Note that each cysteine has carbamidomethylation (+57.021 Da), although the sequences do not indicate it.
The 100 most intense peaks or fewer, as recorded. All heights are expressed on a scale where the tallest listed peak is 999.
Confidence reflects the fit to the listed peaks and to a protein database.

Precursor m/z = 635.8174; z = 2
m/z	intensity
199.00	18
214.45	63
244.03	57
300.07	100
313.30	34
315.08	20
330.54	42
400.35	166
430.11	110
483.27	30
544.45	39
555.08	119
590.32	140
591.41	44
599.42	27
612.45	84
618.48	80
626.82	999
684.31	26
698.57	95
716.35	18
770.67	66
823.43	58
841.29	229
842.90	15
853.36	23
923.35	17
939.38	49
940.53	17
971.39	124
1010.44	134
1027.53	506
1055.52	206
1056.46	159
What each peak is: 199.00 is b2-NH3 | 244.03 is y2 | 315.08 is y3 | 430.11 is b4 | 483.27 is b5-H2O | 555.08 is y5 | 626.82 is precursor-H2O 2+ | 716.35 is b7 | 823.43 is y8-H2O | 841.29 is y8 | 939.38 is b9-NH3 | 1010.44 is b10-NH3 | 1027.53 is b10 | 1055.52 is y10 | 1056.46 is y10 M+1
Peptide: NTDVAQSPE(+14.02)APK
Confidence: probable, 85%
Formula: C53H87N15O21
Calculated monoisotopic mass: 1269.6201 Da
Precursor error: +0.1 ppm
Share of listed intensity explained: 69%
Cleavages seen: 5 of 11
Protein: Ribosome-binding protein 1 (RRBP1, Q9P2E9)
Taxon: Homo sapiens
Neutral mass: 1269.620 Da
Order not shown by the fragments: N1-T2, D3-V4, A5-S7, P8-E9, P11-K12

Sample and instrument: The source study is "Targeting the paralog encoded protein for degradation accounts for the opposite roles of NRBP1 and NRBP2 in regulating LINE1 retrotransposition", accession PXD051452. In terms of species, the sample is from Homo sapiens. Conditions of this sample: strain: MCF-7; material: cells; extract: immunoprecipitate, in-gel trypsin digest. Proteolytic enzyme: trypsin. Fragments were measured at unit resolution, so match them within 0.5 m/z.